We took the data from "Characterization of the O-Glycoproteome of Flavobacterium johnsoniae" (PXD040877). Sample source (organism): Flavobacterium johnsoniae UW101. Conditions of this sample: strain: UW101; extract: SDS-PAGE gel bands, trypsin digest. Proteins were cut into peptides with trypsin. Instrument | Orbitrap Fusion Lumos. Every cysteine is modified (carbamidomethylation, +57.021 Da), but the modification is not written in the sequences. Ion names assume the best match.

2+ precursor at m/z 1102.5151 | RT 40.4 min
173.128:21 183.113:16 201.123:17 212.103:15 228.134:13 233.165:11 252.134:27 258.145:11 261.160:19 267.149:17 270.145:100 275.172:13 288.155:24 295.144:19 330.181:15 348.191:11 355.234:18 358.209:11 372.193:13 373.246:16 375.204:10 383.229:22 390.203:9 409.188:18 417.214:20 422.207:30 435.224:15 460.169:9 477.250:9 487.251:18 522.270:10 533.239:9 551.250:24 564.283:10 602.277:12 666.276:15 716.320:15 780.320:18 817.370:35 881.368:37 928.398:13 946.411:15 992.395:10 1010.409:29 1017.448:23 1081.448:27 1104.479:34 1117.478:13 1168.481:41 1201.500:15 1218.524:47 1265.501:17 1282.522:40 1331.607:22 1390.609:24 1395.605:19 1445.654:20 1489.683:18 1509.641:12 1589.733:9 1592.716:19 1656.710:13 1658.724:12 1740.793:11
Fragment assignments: 275.17 (y2), 422.21 (y3), 551.25 (y4), 666.28 (y5), 780.32 (y6), 881.37 (y7), 1010.41 (y8), 1081.45 (y9), 1168.48 (y10), 1282.52 (y11), 1395.61 (y12), 1509.64 (y13), 1656.71 (y14), 201.12 (b2), 288.16 (b3), 258.15 (y2-17), 358.21 (y3-64), 487.25 (y4-64), 533.24 (y4-18), 602.28 (y5-64), 716.32 (y6-64), 817.37 (y7-64), 946.41 (y8-64), 992.40 (y8-18), 1017.45 (y9-64), 1104.48 (y10-64), 1218.52 (y11-64), 1265.50 (y11-17), 1331.61 (y12-64), 1445.65 (y13-64), 1592.72 (y14-64), 183.11 (b2-18), 270.15 (b3-18), 383.23 (b4-18), 173.13 (a2), 228.13 (internal-NL), 233.17 (internal-IF-28), 261.16 (internal-IF), 267.15 (internal-FF-28), 295.14 (internal-FF), 330.18 (internal-SIF-18), 348.19 (internal-SIF), 375.20 (internal-FNL), 409.19 (internal-FFN), 435.22 (internal-SSIF), 460.17 (internal-ETND), 522.27 (internal-IFFN)
Rank 1: LSSIFFNLNSAETNDEM(+15.99)QK
Confidence in the match: 0.99
Also possible: none found
Modified residues: oxidation on M17 | Chemical formula: C94H146N24O35S | Mass error: +2.4 ppm | Backbone bonds with an ion: 15 of 18 | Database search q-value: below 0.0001 | Source protein: Peptidase family M3 Oligopeptidase A (Fjoh_0429, A5FMU9) | Residues: 69-87 | Organism: Flavobacterium johnsoniae | Stretches of unproven order: L1-S2, I4-F5, Q18-K19